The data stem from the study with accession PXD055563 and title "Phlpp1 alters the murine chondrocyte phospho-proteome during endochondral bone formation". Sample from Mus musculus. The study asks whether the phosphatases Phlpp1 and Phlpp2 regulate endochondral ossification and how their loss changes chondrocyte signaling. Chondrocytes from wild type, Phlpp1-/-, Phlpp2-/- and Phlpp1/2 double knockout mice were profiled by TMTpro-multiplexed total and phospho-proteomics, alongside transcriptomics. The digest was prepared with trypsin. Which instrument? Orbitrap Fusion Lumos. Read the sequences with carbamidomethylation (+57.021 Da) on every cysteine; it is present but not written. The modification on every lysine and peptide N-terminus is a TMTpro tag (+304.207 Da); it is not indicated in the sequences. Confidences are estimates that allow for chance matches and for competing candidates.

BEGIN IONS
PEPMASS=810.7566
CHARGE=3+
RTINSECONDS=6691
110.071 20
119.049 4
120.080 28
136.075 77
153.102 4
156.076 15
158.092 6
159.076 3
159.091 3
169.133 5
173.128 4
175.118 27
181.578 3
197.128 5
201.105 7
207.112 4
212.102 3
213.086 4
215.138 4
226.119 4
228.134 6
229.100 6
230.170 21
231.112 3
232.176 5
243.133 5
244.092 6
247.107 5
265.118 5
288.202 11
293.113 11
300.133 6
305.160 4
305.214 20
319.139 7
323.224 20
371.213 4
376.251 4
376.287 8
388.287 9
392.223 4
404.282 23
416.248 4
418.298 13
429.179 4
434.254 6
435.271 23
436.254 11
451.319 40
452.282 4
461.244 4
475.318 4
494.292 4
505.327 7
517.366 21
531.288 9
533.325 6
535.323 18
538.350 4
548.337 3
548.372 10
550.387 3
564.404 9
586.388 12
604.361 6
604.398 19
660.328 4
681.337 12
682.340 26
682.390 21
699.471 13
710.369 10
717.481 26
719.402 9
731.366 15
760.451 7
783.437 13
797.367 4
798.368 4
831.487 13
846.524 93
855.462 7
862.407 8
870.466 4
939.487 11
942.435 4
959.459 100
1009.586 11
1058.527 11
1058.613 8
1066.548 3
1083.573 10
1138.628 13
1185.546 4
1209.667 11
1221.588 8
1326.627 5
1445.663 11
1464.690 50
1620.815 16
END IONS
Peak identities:
mz,ion
175.118,y1
288.202,y2
531.288,y4
660.328,y5
731.366,y6
862.407,y7
959.459,y8
1058.527,y9
1221.588,y10
404.282,b1
517.366,b2
604.398,b3
717.481,b4
846.524,b5
1009.586,b6
1138.628,b7
1209.667,b8
158.092,y1-NH3
942.435,y8-NH3
586.388,b3-H2O
699.471,b4-H2O
376.287,a1
169.133,int. VP-CO
197.128,int. VP
201.105,int. PM-CO
215.138,int. LE-CO
229.100,int. PM
243.133,int. LE
244.092,int. EN
265.118,int. EY-CO
293.113,int. EY
429.179,int. PMAE
136.075,imm(Y)
305.214,whole tag
Candidates, best first:
1. VISLEYEAYVPMAENEIR (near certain)
Mods: only the fixed ones
Monoisotopic mass: 2429.2473 Da
Explained intensity: 49%
Source protein: Molybdopterin synthase catalytic subunit (Mocs2, Q9Z223)
Position in protein: 87-104
Species: Mus musculus
Measured neutral mass: 2429.248 Da
Residues whose order the peaks leave open: N15-E16